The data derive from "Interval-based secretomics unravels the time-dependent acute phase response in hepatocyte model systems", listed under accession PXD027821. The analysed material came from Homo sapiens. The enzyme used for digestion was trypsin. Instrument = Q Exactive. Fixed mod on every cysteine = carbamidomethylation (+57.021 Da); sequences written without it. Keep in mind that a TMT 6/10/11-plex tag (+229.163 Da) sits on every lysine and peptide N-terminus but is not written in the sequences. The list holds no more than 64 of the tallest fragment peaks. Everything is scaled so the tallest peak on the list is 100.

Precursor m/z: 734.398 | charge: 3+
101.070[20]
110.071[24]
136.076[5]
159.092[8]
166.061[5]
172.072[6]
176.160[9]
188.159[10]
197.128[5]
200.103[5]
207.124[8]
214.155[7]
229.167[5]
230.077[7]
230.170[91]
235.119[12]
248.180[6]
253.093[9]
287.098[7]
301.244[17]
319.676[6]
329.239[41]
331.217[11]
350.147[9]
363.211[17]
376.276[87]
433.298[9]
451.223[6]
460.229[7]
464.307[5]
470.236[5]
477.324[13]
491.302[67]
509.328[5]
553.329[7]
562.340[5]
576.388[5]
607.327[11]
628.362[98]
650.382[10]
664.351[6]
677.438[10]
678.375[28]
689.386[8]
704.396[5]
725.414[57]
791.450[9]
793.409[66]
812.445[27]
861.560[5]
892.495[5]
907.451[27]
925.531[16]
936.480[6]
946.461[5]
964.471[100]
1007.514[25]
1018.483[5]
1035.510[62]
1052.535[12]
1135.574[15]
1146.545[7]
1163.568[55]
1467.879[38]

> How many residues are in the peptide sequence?
Residue count: 15.

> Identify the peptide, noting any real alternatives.
VYWDNGAQIISPHDK - near certain

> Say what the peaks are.
imm. Q 101.070
imm. H 110.071
imm. Y 136.076
imm. W 159.092
internal-NG 172.072
internal-AQ 200.103
internal-PH-CO 207.124
internal-DN 230.077
tag ion 230.170
internal-PH 235.119
internal-HD 253.093
internal-DNG 287.098
a1 301.244
b1 329.239
internal-YW 350.147
y4++ 363.211
y1 376.276
a2 464.307
y2 491.302
y3 628.362
a3 650.382
b3 678.375
y4 725.414
b4 793.409
y5 812.445
b5 907.451
y6 925.531
a6 936.480
b6-H2O 946.461
b6 964.471
a7 1007.514
b7-NH3 1018.483
b7 1035.510
a8 1135.574
b8-NH3 1146.545
b8 1163.568

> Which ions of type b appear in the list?
b1, b3, b4, b5, b6, b7 and b8.

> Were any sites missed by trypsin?
Count: 0.

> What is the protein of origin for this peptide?
Phosphopentomutase (PGM2, Q96G03), residues 176 to 190.

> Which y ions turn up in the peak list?
y1, y2, y3, y4, y5 and y6.